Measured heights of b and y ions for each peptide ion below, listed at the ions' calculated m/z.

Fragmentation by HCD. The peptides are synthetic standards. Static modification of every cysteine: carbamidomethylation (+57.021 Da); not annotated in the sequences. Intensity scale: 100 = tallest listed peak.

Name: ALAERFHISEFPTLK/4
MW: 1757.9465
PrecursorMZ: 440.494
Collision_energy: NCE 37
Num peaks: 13
147.113 100 y1
185.128 39 b2
229.652 8 y4^2+
260.197 39 y2
361.245 29 y3
413.222 34 b7^2+
458.297 72 y4
513.280 15 b9^2+
541.309 12 b5
577.801 9 b10^2+
605.366 9 y5
688.378 11 b6
825.437 78 b7

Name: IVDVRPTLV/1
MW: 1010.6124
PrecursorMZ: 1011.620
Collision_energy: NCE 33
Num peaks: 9
231.170 2 y2
328.187 5 b3
427.255 2 b4
429.271 12 y4
583.356 13 b5
585.372 11 y5
684.440 100 y6
799.467 3 y7
894.541 3 b8

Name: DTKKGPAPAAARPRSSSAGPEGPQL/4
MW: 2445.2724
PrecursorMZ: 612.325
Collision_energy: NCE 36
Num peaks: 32
132.102 15 y1
173.092 2 b3^2+
217.082 5 b2
260.160 2 y2
345.177 2 b3
349.695 1 b7^2+
357.213 5 y3
414.235 2 y4
473.272 7 b4
473.272 7 b14^3+
530.293 6 b5
531.294 1 b16^3+
560.304 1 b17^3+
583.983 1 b18^3+
602.990 27 b19^3+
635.341 2 b20^3+
678.356 29 b21^3+
697.352 100 y7
697.363 100 b22^3+
729.714 2 b23^3+
755.392 1 y15^2+
768.389 1 y8
772.400 9 b24^3+
790.911 2 y16^2+
796.437 2 b16^2+
826.429 2 y17^2+
874.956 7 y18^2+
875.471 5 b18^2+
903.982 3 b19^2+
937.510 2 b10
987.511 1 y21^2+
1045.541 2 b22^2+

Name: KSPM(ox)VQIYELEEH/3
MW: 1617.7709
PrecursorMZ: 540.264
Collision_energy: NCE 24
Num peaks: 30
156.077 32 y1
216.134 5 b2
230.615 6 b4^2+
264.127 5 y4^2+
280.149 11 b5^2+
285.119 14 y2
313.187 2 b3
328.648 2 y5^2+
344.178 80 b6^2+
400.720 26 b7^2+
410.180 46 y6^2+
414.162 25 y3
460.222 29 b4
466.722 8 y7^2+
482.252 10 b8^2+
527.246 66 y4
530.751 6 y8^2+
546.773 7 b9^2+
559.291 27 b5
580.285 3 y9^2+
656.289 85 y5
687.349 77 b6
702.329 8 y11^2+
732.358 2 b12^2+
800.433 64 b7
819.352 100 y6
932.436 34 y7
963.497 8 b8
1060.495 2 y8
1092.539 5 b9